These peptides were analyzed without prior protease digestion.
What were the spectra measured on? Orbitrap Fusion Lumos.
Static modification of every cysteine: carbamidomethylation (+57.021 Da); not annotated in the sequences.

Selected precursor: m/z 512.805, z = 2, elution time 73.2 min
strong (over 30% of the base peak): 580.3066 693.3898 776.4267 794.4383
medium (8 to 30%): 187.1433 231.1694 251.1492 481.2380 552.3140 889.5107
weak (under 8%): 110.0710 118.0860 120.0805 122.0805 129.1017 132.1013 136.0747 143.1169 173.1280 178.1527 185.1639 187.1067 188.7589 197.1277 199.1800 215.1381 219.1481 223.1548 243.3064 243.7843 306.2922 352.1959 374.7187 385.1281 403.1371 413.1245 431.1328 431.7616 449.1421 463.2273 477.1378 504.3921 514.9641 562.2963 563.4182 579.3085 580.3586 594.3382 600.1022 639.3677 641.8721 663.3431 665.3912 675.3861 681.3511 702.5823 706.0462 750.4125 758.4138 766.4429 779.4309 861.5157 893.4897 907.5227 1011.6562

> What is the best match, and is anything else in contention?
- HLTEVLTLV, probability 99%

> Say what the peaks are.
ion	m/z
y1 +V	118.0860
y2 +L	231.1694
b2 +HL	251.1492
b3 +T	352.1959
b4 +E	481.2380
b5 +V	580.3066
b6 +L	693.3898
b7 +T	794.4383
b8 +L	907.5227
b4-18	463.2273
b5-18	562.2963
b6-18	675.3861
b7-18	776.4267
b8-18	889.5107
a2	223.1548
a5	552.3140
a6	665.3912
a7	766.4429
LT-28 internal	187.1433
LT-18 internal	197.1277
LT internal	215.1381
imm. H	110.0710

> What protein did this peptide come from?
GDH/6PGL endoplasmic bifunctional protein (H6PD, O95479, Homo sapiens), residues 267 to 275.

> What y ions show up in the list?
y1 and y2.

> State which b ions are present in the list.
b2, b3, b4, b5, b6, b7 and b8.